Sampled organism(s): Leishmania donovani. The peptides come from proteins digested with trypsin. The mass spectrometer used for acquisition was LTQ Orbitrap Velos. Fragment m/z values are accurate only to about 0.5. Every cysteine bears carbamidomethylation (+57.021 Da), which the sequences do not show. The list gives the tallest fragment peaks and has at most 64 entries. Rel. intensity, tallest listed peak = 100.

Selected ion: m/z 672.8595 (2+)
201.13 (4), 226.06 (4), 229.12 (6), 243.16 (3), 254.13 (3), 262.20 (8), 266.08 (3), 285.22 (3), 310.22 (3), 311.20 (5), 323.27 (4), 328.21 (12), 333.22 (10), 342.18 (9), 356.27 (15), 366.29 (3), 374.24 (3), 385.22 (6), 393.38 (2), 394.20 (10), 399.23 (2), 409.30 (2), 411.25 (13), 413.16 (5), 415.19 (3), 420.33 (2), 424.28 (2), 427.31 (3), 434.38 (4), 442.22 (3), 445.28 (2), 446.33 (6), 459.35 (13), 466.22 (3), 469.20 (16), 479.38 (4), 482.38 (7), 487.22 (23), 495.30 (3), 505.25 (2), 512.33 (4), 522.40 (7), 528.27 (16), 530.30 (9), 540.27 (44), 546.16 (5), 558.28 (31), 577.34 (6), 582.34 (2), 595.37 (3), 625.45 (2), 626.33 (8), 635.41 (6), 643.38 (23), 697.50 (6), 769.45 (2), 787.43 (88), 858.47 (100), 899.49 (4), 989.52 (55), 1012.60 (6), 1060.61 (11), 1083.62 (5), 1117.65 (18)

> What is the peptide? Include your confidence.
GGLGAMAIPMLADK [fairly confident]

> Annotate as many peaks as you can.
y2 at 262.20, b4 at 285.22, a5 at 328.21, y3 at 333.22, b5 at 356.27, y7++ at 394.20, y4 at 446.33, a6 at 459.35, b6-H2O at 469.20, b6 at 487.22, y9++ at 495.30, a7 at 530.30, b7-H2O at 540.27, b7 at 558.28, y5 at 577.34, a8 at 643.38, y7-H2O at 769.45, y7 at 787.43, y8 at 858.47, b10 at 899.49, y9 at 989.52, b11 at 1012.60, y10 at 1060.61, b12 at 1083.62, y11 at 1117.65

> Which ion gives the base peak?
The annotation at m/z 858.47 is y8, which stands for the last 8 residues (AIPMLADK), charge 1+.